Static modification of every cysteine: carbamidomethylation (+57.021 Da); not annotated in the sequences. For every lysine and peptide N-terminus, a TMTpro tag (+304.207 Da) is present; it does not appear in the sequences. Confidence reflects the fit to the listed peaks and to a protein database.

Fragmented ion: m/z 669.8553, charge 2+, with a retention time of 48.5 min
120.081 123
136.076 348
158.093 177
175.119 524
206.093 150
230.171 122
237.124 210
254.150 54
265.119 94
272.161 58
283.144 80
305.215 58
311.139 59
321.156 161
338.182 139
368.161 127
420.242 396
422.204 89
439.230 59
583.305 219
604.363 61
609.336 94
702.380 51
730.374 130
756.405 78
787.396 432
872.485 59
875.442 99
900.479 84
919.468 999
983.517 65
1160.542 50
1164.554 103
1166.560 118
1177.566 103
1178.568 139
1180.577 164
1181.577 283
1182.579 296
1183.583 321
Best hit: DYFGLTYR - high, 99%
Modifications: only the fixed ones
Theoretical neutral mass: 1337.6940 Da
Backbone bonds with an ion: 7 of 7
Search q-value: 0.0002
Order taken from the database: none
Interpreted peaks: {"y7+": 919.468, "y1+": 175.119, "b4+": 787.396, "b1+": 420.242, "immonium Y": 136.076, "b2+": 583.305, "int. TY-CO": 237.124, "y1-NH3+": 158.093, "y2-NH3+": 321.156, "y2+": 338.182, "b3+": 730.374, "int. YFG": 368.161, "immonium F": 120.081, "int. TY": 265.119, "y5+": 609.336, "y3-NH3+": 422.204, "b5+": 900.479, "int. YF-CO": 283.144, "y6+": 756.405, "b6-H2O+": 983.517, "int. YF": 311.139, "a5+": 872.485, "y3+": 439.230, "int. GLT": 272.161, "tag ion": 305.215, "int. GLT-H2O": 254.150, "a3+": 702.380}

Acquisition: The sample was prepared from Rattus norvegicus. Sample details: material: whole brain. The enzyme used for digestion was trypsin. The peptide ions were fragmented by HCD; the mass spectrometer was Orbitrap Fusion.